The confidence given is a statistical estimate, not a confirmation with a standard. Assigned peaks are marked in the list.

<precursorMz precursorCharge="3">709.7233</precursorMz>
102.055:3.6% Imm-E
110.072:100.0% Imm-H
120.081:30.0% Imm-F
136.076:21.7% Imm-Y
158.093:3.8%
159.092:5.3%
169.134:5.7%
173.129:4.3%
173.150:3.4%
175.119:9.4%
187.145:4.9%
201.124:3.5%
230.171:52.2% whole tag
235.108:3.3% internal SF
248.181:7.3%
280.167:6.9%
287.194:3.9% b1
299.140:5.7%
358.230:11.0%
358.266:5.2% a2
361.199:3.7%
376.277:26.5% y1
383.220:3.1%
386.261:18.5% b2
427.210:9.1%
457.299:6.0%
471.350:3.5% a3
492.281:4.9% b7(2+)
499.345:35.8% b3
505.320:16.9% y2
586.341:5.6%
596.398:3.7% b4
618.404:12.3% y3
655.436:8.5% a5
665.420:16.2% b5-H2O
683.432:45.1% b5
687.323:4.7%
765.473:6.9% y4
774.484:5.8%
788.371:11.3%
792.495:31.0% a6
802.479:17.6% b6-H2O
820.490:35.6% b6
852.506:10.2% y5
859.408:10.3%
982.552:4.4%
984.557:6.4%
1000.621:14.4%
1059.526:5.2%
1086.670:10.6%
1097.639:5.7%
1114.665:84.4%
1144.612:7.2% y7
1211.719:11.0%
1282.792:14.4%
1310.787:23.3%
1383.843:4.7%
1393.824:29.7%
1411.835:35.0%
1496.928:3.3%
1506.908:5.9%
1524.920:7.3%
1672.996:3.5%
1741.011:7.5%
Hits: {"[+229.1629]-GVLPSHYYESFLEK[+229.1629]": "almost certain"}
Elemental formula: C95[13C]8H153N19[15N]2O27
Theoretical neutral mass: 2126.1454 Da
Mass error: +1.3 ppm
Order not fixed by the main ion series: Y8-E9

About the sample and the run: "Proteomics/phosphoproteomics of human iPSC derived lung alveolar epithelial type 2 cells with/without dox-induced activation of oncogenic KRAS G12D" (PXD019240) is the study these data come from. The sample was obtained from Homo sapiens. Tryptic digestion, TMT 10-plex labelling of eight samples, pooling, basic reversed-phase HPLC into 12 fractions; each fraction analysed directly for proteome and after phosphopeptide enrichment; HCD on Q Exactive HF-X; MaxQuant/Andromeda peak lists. Digested with trypsin. Acquisition instrument: Q Exactive HF-X. The software merged each recognised isotope cluster into one peak at charge 1.